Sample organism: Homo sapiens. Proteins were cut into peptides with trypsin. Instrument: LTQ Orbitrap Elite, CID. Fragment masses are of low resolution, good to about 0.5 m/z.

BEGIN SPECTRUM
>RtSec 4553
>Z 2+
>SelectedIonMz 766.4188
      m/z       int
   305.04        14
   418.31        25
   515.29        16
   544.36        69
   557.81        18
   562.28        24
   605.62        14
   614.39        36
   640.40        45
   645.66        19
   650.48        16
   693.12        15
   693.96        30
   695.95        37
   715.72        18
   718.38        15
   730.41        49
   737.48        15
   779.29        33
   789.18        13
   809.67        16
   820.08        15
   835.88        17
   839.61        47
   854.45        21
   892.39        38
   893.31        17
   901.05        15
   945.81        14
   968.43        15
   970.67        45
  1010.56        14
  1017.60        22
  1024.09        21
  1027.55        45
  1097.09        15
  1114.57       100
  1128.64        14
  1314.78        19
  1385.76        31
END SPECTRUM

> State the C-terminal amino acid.
K, that is, lysine.

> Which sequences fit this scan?
(+27.99)-IYISGMAPRPSLAK - 0.85; or other - 0.15

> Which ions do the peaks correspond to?
m/z 1114.57: y(11) or b(10)
m/z 544.36: b(5)-18
m/z 839.61: y(8)
m/z 970.67: y(9)
m/z 1027.55: y(10)
m/z 695.95: y(13)(2+)
m/z 614.39: y(12)(2+)
m/z 1385.76: b(13)
m/z 418.31: y(4) or b(3)
m/z 562.28: b(5)
m/z 1017.60: b(9)
m/z 1314.78: b(12)
m/z 557.81: y(11)(2+) or b(10)(2+)
m/z 515.29: y(5)
m/z 305.04: b(2)
m/z 1010.56: y(10)-17
m/z 605.62: y(12)-18(2+)

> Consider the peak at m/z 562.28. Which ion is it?
The ion at m/z 562.28 is b(5), corresponding to the first 5 residues (IYISG), charge 1+.